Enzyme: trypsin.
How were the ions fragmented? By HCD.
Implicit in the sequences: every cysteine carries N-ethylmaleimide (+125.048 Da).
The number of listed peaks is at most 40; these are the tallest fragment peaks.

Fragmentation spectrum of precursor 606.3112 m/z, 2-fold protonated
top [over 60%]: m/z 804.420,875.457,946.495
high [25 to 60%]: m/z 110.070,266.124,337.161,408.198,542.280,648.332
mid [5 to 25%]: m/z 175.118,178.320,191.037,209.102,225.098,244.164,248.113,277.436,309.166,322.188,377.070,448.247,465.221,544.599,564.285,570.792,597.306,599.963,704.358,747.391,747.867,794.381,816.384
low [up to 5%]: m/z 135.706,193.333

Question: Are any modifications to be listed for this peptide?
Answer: Negative.

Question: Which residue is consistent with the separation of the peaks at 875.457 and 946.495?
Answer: The match is alanine (A): gap 71.038, residue mass 71.037.

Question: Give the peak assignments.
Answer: 175.118 y(1) +R; 448.247 y(4) +SSV; 648.332 y(6) +AE; 747.391 y(7) +V; 804.420 y(8) +G; 875.457 y(9) +A; 946.495 y(10) +A; 542.280 y(11)++ +H; 570.792 y(12)++ +G; 266.124 b(3) +AGH; 337.161 b(4) +A; 408.198 b(5) +A; 465.221 b(6) +G; 564.285 b(7) +V; 248.113 b(3)-H2O; 309.166 b(8)-H2O++; 597.306 p-H2O++; 209.102 internal HA; 110.070 immonium H

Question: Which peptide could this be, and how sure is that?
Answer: AGHAAGVAESSVR
Reliability: 99%

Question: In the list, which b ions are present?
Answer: b3, b4, b5, b6 and b7.

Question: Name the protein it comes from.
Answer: Methylitaconate delta-isomerase (Rt10032_c03g1377, A0A511KAH4, Rhodotorula toruloides), residues 401 to 413 (shared; other genes: 2).

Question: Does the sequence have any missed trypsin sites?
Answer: No, none.